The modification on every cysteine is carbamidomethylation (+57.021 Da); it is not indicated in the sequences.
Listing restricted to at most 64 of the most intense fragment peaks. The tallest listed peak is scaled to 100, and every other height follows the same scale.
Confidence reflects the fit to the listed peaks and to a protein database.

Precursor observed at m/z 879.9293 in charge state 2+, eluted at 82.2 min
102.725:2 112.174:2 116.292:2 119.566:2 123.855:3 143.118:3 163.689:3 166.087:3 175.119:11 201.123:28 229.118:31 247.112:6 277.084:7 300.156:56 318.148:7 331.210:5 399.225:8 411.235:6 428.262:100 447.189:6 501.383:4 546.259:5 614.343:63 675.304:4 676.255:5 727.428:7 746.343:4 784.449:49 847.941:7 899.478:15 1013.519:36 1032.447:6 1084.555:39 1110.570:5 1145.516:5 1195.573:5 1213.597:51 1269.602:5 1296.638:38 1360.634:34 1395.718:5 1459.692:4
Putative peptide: DLAVM(+15.99)EANDGIWPGVR
Certainty: 99%
Could also be: -
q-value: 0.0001
Source protein: GYF domain-containing protein (KIW84_076767, A0A9D4VXE0)
Precursor neutral mass: 1757.844 Da
Residues whose order the peaks leave open: D1-L2, G14-V15
Fragment annotation: y1 (175.119); a2 (201.123); b2 (229.118); int. VM(+15.99) (247.112); int. M(+15.99)E (277.084); b3 (300.156); int. AVM(+15.99) (318.148); y3 (331.210); b4 (399.225); y4-NH3 (411.235); y4 (428.262); int. AVM(+15.99)E (447.189); b5 (546.259); y5 (614.343); b6 (675.304); y6 (727.428); b7 (746.343); y7 (784.449); y8 (899.478); y9 (1013.519); y10 (1084.555); b11 (1145.516); y11 (1213.597); y12-CH4SO (1296.638); y12 (1360.634); y13 (1459.692)

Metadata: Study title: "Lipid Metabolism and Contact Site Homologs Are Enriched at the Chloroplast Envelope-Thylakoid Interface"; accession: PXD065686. Source species: Lathyrus oleraceus. Sample conditions: material: chloroplast membrane fraction; extract: sucrose gradient membrane fraction, in-gel tryptic digest. Peptides were generated by digestion with trypsin. Recorded on Orbitrap Eclipse.